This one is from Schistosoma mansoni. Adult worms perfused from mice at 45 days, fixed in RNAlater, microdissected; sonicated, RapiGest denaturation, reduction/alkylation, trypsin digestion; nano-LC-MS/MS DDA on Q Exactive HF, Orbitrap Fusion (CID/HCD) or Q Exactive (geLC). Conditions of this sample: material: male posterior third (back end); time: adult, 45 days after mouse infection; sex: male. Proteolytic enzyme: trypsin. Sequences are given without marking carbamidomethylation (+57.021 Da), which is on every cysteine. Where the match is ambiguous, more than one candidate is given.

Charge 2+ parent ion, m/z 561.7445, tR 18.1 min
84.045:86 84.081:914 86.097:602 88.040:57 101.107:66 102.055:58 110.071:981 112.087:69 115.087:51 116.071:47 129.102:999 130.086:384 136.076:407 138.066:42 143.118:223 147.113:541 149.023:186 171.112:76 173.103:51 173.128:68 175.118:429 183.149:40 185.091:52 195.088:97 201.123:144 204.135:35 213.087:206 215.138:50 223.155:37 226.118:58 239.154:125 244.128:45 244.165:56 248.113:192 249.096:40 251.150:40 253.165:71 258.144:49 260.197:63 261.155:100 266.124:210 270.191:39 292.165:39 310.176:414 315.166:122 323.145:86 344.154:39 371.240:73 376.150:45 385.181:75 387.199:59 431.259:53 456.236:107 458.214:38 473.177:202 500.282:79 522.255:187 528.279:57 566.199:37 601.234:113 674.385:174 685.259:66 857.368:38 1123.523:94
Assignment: GAHGYDPDYK, probability 0.99
Elemental formula: C50H67N13O17 | Calculated monoisotopic mass: 1121.4778 Da | Bond coverage: 5 of 9 | Precursor neutral mass: 1121.474 Da
Ion assignments: 129.102: y1-H2O | 110.071: imm. H | 84.081: imm. K-NH3 | 147.113: y1 | 310.176: y2 | 136.076: imm. Y | 130.086: y1-NH3 | 266.124: b3 | 473.177: internal-HGYD | 248.113: b3-H2O | 522.255: y4 | 601.234: b6 | 323.145: b4 | 101.107: imm. K | 88.040: imm. D | 376.150: internal-YDP | 292.165: y2-H2O | 857.368: y7